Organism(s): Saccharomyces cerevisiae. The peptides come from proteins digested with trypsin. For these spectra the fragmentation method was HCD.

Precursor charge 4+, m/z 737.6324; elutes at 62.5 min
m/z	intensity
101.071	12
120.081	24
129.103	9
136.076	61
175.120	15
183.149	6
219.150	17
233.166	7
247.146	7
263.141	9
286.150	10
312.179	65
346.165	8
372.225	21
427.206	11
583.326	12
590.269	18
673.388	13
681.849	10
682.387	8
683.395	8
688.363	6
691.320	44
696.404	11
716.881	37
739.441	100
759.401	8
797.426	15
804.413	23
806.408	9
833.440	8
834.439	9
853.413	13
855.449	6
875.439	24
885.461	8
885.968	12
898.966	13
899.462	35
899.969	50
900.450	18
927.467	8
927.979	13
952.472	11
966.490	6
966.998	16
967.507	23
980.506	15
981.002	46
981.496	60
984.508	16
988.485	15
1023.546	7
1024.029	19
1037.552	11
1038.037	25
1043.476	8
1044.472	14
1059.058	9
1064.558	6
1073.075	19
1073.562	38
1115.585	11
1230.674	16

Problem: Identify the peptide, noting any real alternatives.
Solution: ERPVTVN[Deamidated]GQIVSRPMMYLALTYDHR (confidence 0.90)

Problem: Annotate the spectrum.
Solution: 101.071 (imm Q) | 136.076 (imm Y) | 175.120 (y1) | 286.150 (b2) | 312.179 (y2) | 346.165 (y5^2) | 427.206 (y3) | 583.326 (b5) | 590.269 (y4) | 682.387 (b6) | 691.320 (y5) | 759.401 (b14-NH3^2) | 797.426 (b7) | 804.413 (y6) | 833.440 (b15^2) | 875.439 (y7) | 898.966 (b16^2) | 980.506 (b17^2)

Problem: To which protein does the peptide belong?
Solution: Dihydrolipoyllysine-residue succinyltransferase component of 2-oxoglutarate dehydrogenase complex, mitochondrial (KGD2, P19262), residues 412 to 436.